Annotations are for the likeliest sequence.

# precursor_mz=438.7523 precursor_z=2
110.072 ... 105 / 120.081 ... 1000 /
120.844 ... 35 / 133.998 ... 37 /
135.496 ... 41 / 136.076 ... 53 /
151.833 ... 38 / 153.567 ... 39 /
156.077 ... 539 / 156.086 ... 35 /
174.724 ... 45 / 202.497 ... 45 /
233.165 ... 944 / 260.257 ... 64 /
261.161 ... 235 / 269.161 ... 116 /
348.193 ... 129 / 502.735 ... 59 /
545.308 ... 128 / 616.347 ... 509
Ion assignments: 156.077 -> y1 +H, 269.161 -> y2 +L, 545.308 -> y4 +LY, 616.347 -> y5 +A, 261.161 -> b2 +FL, 233.165 -> a2, 348.193 -> internal ALY, 110.072 -> imm H, 120.081 -> imm F, 136.076 -> imm Y
Best match: FLALYLH, 95%
Mods: none | Formula: C45H65N9O9 | Theoretical neutral mass: 875.4905 Da | Mass error: -0.5 ppm | Protein match: Large ribosomal subunit protein mL37 (MRPL37, Q9BZE1) | Location: 414-420 | Protein's organism: Homo sapiens | Precursor neutral mass: 875.490 Da | Order taken from the database: F1-L2, L4-Y5

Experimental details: Sample from Homo sapiens. Fragmentation was done with HCD.